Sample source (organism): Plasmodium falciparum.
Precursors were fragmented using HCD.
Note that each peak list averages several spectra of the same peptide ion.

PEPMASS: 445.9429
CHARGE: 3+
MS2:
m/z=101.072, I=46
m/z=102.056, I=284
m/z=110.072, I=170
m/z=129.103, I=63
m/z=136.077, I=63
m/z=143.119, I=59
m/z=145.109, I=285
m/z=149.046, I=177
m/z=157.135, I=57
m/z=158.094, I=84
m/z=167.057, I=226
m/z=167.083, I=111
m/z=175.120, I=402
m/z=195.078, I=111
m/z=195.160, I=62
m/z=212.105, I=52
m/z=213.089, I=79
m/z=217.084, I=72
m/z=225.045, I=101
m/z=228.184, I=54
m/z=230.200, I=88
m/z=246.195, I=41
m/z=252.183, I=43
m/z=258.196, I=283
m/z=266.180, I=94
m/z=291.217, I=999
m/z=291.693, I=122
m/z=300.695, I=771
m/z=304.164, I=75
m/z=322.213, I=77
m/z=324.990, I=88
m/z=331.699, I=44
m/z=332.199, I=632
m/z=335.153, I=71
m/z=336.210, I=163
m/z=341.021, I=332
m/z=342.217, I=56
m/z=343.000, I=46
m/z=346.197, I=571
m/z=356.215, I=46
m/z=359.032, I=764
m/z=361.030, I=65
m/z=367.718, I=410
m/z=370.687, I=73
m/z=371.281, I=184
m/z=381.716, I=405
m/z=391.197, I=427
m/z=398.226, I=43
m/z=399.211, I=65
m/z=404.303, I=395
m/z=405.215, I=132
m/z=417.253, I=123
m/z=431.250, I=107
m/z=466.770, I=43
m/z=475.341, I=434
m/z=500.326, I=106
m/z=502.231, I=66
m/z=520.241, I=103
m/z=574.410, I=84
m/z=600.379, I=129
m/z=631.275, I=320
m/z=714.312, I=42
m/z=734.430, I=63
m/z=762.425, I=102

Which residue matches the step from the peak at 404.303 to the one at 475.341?
Taking the difference yields 71.038, in agreement with alanine (A), residue mass 71.037.

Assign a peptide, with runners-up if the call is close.
[+144.1021]-K[+144.1021]GGC[+57.0215]AVAIK[+144.1021] 0.99

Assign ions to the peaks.
145.109 whole tag, 266.180 b3++, 291.217 y1, 346.197 b4++, 381.716 b5++, 404.303 y2, 431.250 b6++, 466.770 b7++, 475.341 y3, 574.410 y4, 734.430 a5, 762.425 b5

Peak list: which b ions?
b3, b4, b5, b6 and b7.